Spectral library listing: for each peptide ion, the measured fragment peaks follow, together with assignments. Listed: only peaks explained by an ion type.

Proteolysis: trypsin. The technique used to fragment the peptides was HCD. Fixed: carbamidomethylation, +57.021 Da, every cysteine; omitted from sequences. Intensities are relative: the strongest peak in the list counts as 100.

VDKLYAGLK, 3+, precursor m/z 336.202
m/z=129.102, y=100, id=y1-H2O
m/z=130.086, y=32, id=y1-NH3
m/z=136.076, y=30, id=imm. Y
m/z=147.113, y=41, id=y1
m/z=207.113, y=4, id=int YA-CO
m/z=235.108, y=6, id=int YA
m/z=244.129, y=17, id=int DK
m/z=249.160, y=6, id=int LY-CO
m/z=260.197, y=14, id=y2
m/z=277.155, y=6, id=int LY
m/z=292.129, y=18, id=int YAG
m/z=317.218, y=27, id=y3
m/z=357.213, y=11, id=int DKL
m/z=388.257, y=36, id=y4
m/z=396.753, y=5, id=y7(2+)
m/z=405.213, y=10, id=int LYAG
m/z=551.319, y=46, id=y5
m/z=664.403, y=55, id=y6
Estimated confidence: 99%